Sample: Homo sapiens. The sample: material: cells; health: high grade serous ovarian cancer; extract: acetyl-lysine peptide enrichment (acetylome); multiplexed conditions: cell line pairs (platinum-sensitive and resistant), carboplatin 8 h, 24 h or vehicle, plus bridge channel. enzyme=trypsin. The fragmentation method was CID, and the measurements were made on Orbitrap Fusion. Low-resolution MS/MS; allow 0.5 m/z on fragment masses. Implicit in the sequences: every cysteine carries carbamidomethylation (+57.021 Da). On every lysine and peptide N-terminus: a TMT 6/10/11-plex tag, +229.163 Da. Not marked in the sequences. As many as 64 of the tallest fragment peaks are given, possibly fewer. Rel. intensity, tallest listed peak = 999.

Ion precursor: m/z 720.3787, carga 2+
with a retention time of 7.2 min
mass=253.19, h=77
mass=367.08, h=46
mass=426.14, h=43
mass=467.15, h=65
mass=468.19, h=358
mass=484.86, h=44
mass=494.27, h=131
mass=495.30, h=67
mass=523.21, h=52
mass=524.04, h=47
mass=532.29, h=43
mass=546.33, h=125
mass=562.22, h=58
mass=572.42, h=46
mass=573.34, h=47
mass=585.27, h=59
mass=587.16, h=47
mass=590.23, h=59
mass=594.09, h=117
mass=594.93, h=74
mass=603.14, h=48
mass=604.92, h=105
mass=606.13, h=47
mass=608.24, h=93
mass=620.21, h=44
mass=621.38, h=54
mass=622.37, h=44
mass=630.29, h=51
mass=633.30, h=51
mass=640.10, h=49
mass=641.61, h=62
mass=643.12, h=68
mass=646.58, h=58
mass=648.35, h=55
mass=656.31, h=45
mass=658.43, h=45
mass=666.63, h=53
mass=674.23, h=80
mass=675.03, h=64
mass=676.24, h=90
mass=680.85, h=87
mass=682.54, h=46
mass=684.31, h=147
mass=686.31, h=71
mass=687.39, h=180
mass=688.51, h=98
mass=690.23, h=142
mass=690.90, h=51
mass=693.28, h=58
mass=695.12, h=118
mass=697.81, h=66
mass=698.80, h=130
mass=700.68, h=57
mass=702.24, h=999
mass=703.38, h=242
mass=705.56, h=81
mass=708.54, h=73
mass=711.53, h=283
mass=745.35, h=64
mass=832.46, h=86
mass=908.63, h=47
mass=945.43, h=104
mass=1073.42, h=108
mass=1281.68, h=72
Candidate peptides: {"HQIHYHYGR": 0.99}
Error: +0.5 ppm | Matched intensity: 19% | Cleavages seen: 6 of 8 | From protein: Interferon-induced protein with tetratricopeptide repeats 5 (IFIT5, Q13325) | Protein positions: 376-384 | Stretches of unproven order: H6-Y7, G8-R9
Identified fragments:
mass=253.19, h=77, ann=none
mass=367.08, h=46, ann=b1
mass=426.14, h=43, ann=none
mass=467.15, h=65, ann=a2
mass=468.19, h=358, ann=none
mass=484.86, h=44, ann=none
mass=494.27, h=131, ann=none
mass=495.30, h=67, ann=none
mass=523.21, h=52, ann=none
mass=524.04, h=47, ann=none
mass=532.29, h=43, ann=y4
mass=546.33, h=125, ann=none
mass=562.22, h=58, ann=none
mass=572.42, h=46, ann=none
mass=573.34, h=47, ann=none
mass=585.27, h=59, ann=none
mass=587.16, h=47, ann=none
mass=590.23, h=59, ann=b3-H2O
mass=594.09, h=117, ann=none
mass=594.93, h=74, ann=none
mass=603.14, h=48, ann=none
mass=604.92, h=105, ann=b7++
mass=606.13, h=47, ann=none
mass=608.24, h=93, ann=b3
mass=620.21, h=44, ann=none
mass=621.38, h=54, ann=none
mass=622.37, h=44, ann=none
mass=630.29, h=51, ann=none
mass=633.30, h=51, ann=none
mass=640.10, h=49, ann=none
mass=641.61, h=62, ann=none
mass=643.12, h=68, ann=none
mass=646.58, h=58, ann=none
mass=648.35, h=55, ann=none
mass=656.31, h=45, ann=none
mass=658.43, h=45, ann=none
mass=666.63, h=53, ann=none
mass=674.23, h=80, ann=none
mass=675.03, h=64, ann=none
mass=676.24, h=90, ann=none
mass=680.85, h=87, ann=none
mass=682.54, h=46, ann=none
mass=684.31, h=147, ann=none
mass=686.31, h=71, ann=none
mass=687.39, h=180, ann=none
mass=688.51, h=98, ann=none
mass=690.23, h=142, ann=none
mass=690.90, h=51, ann=none
mass=693.28, h=58, ann=none
mass=695.12, h=118, ann=y5
mass=697.81, h=66, ann=none
mass=698.80, h=130, ann=none
mass=700.68, h=57, ann=none
mass=702.24, h=999, ann=none
mass=703.38, h=242, ann=none
mass=705.56, h=81, ann=none
mass=708.54, h=73, ann=none
mass=711.53, h=283, ann=prec-H2O++
mass=745.35, h=64, ann=b4
mass=832.46, h=86, ann=y6
mass=908.63, h=47, ann=none
mass=945.43, h=104, ann=y7
mass=1073.42, h=108, ann=y8
mass=1281.68, h=72, ann=none